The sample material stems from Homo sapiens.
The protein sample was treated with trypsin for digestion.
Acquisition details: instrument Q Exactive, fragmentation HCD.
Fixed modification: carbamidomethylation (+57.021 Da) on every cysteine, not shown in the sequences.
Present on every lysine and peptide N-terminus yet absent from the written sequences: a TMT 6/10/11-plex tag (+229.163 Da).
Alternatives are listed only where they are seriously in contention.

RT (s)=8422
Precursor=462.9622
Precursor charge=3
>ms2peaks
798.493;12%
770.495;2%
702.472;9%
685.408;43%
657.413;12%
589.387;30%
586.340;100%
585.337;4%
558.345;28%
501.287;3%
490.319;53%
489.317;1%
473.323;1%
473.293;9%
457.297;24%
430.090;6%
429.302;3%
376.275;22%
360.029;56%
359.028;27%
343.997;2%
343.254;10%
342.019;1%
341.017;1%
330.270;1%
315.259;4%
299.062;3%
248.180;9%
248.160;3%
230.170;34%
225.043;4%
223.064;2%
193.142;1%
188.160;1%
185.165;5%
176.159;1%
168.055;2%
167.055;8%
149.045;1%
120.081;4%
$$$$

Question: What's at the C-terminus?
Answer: Lysine, symbol K.

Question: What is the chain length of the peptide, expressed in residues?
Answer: Its length is 8 residues.

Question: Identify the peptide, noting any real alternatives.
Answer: LNEVIVNK - 0.99

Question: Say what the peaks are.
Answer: [(586.340, "b3"), (490.319, "y2"), (685.408, "b4"), (230.170, "intact tag"), (589.387, "y3"), (558.345, "a3"), (457.297, "b2"), (376.275, "y1"), (657.413, "a4"), (798.493, "b5"), (343.254, "b1"), (473.293, "y2-NH3"), (702.472, "y4"), (315.259, "a1"), (429.302, "a2"), (770.495, "a5")]